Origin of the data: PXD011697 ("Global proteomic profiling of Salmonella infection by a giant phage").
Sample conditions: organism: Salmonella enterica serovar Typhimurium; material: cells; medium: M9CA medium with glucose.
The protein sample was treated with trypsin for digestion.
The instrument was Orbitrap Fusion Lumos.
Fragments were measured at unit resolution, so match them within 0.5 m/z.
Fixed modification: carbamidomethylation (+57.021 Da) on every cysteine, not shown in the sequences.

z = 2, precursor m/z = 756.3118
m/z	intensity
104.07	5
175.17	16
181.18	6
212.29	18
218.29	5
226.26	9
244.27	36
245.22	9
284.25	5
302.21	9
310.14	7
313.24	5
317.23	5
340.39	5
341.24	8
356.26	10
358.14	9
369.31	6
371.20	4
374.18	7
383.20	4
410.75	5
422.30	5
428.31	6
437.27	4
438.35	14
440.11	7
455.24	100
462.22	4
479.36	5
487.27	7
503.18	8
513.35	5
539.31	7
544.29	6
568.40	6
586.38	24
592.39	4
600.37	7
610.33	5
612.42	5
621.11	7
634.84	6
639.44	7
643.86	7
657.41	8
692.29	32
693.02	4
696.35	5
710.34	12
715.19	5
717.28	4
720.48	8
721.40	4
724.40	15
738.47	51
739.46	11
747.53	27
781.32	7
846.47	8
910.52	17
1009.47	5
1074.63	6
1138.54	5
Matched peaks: 104.07 [immonium M], 175.17 [y(1)], 356.26 [b(3)-H2O], 374.18 [b(3)], 503.18 [b(4)], 692.29 [y(5)-H2O], 710.34 [y(5)], 747.53 [prec-H2O 2+], 781.32 [y(6)], 910.52 [y(7)], 1009.47 [y(8)], 1138.54 [y(9)]
Proposed sequence: M(+15.99)PEEVEAM(+15.99)EMQR
Chance of being right: 50%
Next best: M(+15.99)PEEVEAMEM(+15.99)QR [50%]
The site of the modification is ambiguous.
Precursor neutral mass: 1510.609 Da